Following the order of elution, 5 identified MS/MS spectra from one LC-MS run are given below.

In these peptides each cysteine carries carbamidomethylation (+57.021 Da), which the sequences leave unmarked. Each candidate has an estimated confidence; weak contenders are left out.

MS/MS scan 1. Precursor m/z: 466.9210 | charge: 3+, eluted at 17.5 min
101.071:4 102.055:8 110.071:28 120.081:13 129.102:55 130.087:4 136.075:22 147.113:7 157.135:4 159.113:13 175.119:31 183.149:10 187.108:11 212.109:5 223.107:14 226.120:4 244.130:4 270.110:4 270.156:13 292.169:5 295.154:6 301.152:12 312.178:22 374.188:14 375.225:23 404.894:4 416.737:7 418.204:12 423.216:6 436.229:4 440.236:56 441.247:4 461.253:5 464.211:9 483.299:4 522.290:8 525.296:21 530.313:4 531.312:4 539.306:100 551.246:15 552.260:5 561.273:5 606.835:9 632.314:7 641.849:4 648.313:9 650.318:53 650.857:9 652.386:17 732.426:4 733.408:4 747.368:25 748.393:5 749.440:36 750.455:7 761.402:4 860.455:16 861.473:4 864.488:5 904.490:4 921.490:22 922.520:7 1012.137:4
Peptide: VSYKGDPIVQHR
Certainty: very strong
Modifications: none
Intensity explained: 66%
Order taken from the database: V1-S2, G5-D6
Explained peaks: y1 at 175.119, y2 at 312.178, y3 at 440.236, y4 at 539.306, y4++ at 270.156, y5 at 652.386, y6 at 749.440, y6++ at 375.225, y8 at 921.490, y8++ at 461.253, y9++ at 525.296, b2 at 187.108, b6 at 650.318, b7 at 747.368, b7++ at 374.188, b8 at 860.455, y2-NH3 at 295.154, y3-NH3++ at 212.109, a2 at 159.113, internal-GDP at 270.110, internal-KGD at 301.152, internal-YKGD at 464.211, Imm-Q at 101.071, Imm-H at 110.071, Imm-Y at 136.075

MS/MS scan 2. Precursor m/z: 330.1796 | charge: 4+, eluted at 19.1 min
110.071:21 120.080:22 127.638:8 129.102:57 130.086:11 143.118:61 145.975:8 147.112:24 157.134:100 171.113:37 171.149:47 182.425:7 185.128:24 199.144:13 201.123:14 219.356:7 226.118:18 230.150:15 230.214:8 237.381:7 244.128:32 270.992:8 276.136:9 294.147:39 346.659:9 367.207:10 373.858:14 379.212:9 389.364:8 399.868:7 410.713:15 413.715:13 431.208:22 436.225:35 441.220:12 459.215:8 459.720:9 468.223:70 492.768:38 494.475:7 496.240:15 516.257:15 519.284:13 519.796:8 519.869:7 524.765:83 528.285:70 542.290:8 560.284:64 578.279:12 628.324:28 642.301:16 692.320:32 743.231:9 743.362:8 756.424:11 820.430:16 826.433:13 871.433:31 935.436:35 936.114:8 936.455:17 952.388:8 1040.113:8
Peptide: VVALDKNFHM[Oxidation]K
Certainty: very strong
Modifications: oxidation on M10
Intensity explained: 77%
Order taken from the database: none
Explained peaks: y1 at 147.112, y2 at 294.147, y3 at 431.208, y4 at 578.279, y5 at 692.320, y5++ at 346.659, y6 at 820.430, y6++ at 410.713, y7 at 935.436, y7++ at 468.223, y8++ at 524.765, y9++ at 560.284, y9+++ at 373.858, b2 at 199.144, y1-H2O at 129.102, y1-NH3 at 130.086, y2-CH4SO at 230.150, y2-H2O at 276.136, y3-CH4SO at 367.207, y5-CH4SO at 628.324, y7-CH4SO++ at 436.225, y7-H2O++ at 459.215, y8-CH4SO++ at 492.768, y8-NH3++ at 516.257, y9-CH4SO++ at 528.285, a2 at 171.149, internal-VA-CO at 143.118, internal-AL-CO at 157.134, internal-VA at 171.113, internal-AL at 185.128, internal-DK at 244.128, Imm-H at 110.071, Imm-F at 120.080

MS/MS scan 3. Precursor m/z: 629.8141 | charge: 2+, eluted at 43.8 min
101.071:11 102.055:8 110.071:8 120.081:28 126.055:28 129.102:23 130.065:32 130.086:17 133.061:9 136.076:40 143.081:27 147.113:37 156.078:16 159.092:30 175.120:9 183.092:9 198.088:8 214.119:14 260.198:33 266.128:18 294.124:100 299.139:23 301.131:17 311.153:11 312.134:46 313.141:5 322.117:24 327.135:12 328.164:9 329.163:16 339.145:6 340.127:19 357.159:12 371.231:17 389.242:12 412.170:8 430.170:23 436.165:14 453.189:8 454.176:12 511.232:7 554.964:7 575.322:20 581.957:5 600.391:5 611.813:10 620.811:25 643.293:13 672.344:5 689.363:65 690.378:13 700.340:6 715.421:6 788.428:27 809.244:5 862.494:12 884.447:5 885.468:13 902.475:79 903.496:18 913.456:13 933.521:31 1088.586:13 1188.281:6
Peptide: [Acetyl]-QWNVNWEIK
Certainty: very strong
Modifications: acetylation on the N-terminus
Intensity explained: 45%
Order taken from the database: Q1-W2
Explained peaks: y1 at 147.113, y2 at 260.198, y3 at 389.242, y4 at 575.322, y5 at 689.363, y6 at 788.428, y7 at 902.475, b2 at 357.159, y1-H2O at 129.102, y1-NH3 at 130.086, y3-H2O at 371.231, y5-NH3 at 672.344, y7-H2O at 884.447, b2-H2O at 339.145, b2-NH3 at 340.127, b3-H2O at 453.189, b3-NH3 at 454.176, a1 at 143.081, a2 at 329.163, p-H2O++ at 620.811, internal-NVN at 328.164, internal-NWE at 430.170, Imm-Q at 101.071, Imm-E at 102.055, Imm-W at 159.092

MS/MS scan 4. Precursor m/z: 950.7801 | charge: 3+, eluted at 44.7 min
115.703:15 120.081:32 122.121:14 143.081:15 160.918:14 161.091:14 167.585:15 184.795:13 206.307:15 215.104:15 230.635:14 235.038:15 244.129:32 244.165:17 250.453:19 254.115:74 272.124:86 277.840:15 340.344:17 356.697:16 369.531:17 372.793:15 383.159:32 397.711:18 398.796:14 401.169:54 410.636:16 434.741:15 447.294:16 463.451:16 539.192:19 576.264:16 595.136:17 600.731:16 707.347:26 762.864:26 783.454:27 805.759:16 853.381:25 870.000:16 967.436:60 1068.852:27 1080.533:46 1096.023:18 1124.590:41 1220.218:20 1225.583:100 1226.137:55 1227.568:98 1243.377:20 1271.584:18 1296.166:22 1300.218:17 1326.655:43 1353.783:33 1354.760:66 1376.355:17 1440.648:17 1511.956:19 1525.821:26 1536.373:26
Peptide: [Acetyl]-TQEPTQQHFSVAQVFLNNYDAENK
Certainty: strong
Modifications: acetylation on the N-terminus
Intensity explained: 37%
Order taken from the database: T1-Q2, P4-Q13, F15-N17, N18-Y19, D20-K24
Explained peaks: y5 at 576.264, y7 at 853.381, y10 at 1227.568, y11 at 1326.655, y21++ at 1225.583, b2 at 272.124, b3 at 401.169, b13++ at 762.864, b2-H2O at 254.115, b3-H2O at 383.159, a2 at 244.129, Imm-F at 120.081

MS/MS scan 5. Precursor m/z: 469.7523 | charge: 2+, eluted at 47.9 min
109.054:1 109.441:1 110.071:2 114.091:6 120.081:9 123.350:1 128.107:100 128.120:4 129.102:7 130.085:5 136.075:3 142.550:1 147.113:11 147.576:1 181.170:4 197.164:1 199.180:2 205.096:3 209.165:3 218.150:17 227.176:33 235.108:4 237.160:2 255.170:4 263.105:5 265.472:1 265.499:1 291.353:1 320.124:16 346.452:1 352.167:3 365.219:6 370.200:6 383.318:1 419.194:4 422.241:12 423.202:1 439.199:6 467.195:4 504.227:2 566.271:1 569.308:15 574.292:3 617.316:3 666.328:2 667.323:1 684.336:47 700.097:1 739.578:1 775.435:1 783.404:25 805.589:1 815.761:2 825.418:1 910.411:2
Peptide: [Acetyl]-LVDFGFAK
Certainty: very strong
Modifications: acetylation on the N-terminus
Intensity explained: 85%
Order taken from the database: none
Explained peaks: y1 at 147.113, y2 at 218.150, y3 at 365.219, y4 at 422.241, y5 at 569.308, y6 at 684.336, y7 at 783.404, b2 at 255.170, b3 at 370.200, b5 at 574.292, y1-H2O at 129.102, y1-NH3 at 130.085, y6-H2O at 666.328, b2-H2O at 237.160, a1 at 128.107, a2 at 227.176, internal-FG at 205.096, internal-DF-CO at 235.108, internal-DF at 263.105, internal-DFG at 320.124, internal-FGF at 352.167, internal-VDFG at 419.194, internal-FGFA at 423.202, internal-DFGF at 467.195, Imm-F at 120.081

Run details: The sample was taken from Homo sapiens. Digestion was done with trypsin. MS2 fragmentation method: HCD.